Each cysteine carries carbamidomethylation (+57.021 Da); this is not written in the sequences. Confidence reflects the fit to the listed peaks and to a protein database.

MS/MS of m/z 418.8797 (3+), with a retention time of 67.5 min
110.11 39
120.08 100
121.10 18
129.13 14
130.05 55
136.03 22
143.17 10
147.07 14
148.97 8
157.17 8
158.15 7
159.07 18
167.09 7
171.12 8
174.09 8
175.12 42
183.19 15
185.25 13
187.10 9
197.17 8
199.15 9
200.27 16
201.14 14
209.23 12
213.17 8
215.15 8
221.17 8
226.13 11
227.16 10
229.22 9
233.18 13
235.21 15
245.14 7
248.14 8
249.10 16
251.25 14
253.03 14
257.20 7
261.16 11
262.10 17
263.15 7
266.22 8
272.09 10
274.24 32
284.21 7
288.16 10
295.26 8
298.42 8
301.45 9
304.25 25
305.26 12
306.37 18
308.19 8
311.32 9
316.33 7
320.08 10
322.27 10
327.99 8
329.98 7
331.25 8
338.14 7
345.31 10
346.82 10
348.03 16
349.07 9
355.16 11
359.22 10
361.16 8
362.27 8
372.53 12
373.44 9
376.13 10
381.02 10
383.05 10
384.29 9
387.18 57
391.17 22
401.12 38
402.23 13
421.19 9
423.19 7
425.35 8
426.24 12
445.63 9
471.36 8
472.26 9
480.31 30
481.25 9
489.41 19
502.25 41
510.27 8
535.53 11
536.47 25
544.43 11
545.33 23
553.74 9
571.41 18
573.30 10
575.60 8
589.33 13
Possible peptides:
- NIHDWSDLVR 99%
Modifications: none
Error: +1.6 ppm
Explained intensity: 20%
Backbone bonds with an ion: 6 of 9
Measured neutral mass: 1253.617 Da
Peaks accounted for: y3 = 387.18, y1 = 175.12, y4 = 502.25, imm(H) = 110.11, y2 = 274.24, b4 = 480.31, imm(W) = 159.07, y5 = 589.33, b4 iso1 = 481.25, y5²⁺ = 295.26, y2-NH3 = 257.20

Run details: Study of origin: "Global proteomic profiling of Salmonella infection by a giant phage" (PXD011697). Organism(s): Salmonella phage SPN3US. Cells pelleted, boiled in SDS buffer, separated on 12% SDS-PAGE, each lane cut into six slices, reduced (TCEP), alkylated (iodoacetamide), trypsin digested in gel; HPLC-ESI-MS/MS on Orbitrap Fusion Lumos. Sample conditions: material: cells; medium: M9CA medium with glucose. enzyme=trypsin. Measured on Orbitrap Fusion Lumos. Fragments were measured at unit resolution, so match them within 0.5 m/z.